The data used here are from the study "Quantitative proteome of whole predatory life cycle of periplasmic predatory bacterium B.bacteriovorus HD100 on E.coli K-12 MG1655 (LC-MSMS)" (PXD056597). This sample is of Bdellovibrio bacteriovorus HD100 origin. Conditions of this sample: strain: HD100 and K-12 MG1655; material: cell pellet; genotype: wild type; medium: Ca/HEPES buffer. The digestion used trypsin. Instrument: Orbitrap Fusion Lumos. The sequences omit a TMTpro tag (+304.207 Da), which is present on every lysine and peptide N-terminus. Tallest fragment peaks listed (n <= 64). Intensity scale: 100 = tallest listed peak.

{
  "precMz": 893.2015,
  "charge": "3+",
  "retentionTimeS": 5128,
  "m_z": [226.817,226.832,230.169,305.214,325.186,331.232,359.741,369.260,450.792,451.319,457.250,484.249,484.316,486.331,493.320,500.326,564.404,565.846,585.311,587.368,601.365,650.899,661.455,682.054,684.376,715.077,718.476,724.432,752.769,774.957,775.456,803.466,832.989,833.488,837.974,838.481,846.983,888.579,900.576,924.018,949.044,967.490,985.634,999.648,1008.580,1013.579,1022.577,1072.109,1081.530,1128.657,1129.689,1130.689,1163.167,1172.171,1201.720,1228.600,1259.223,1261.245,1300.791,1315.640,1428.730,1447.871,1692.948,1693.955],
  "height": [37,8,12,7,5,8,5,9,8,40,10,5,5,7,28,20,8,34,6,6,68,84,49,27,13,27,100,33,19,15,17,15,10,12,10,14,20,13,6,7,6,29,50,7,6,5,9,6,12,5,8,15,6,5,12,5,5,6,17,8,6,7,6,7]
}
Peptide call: KYVMAVFTGSPGIGPLK
Chance of being right: 99%
PTMs: only the fixed ones | Theoretical neutral mass: 2676.5859 Da | Error: -1.2 ppm | Share of listed intensity explained: 70% | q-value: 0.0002
Interpreted peaks: 305.214 = intact tag, 325.186 = PGIG internal, 331.232 = y3 2+, 359.741 = y4 2+, 369.260 = b1 2+, 450.792 = b2 2+, 451.319 = y1, 493.320 = y7 2+, 500.326 = b3 2+, 564.404 = y2, 565.846 = b4 2+, 601.365 = b5 2+, 650.899 = b6 2+, 661.455 = y3, 718.476 = y4, 724.432 = b7 2+, 774.957 = b8 2+, 775.456 = b8 2+ isotope, 803.466 = b9 2+, 837.974 = b10-H2O 2+, 838.481 = b10-H2O 2+ isotope, 846.983 = b10 2+, 888.579 = y6, 900.576 = b2, 924.018 = b12 2+, 985.634 = y7, 999.648 = b3, 1129.689 = y9, 1130.689 = b4, 1201.720 = b5, 1300.791 = b6, 1447.871 = b7, 1692.948 = b10, 1693.955 = b10 isotope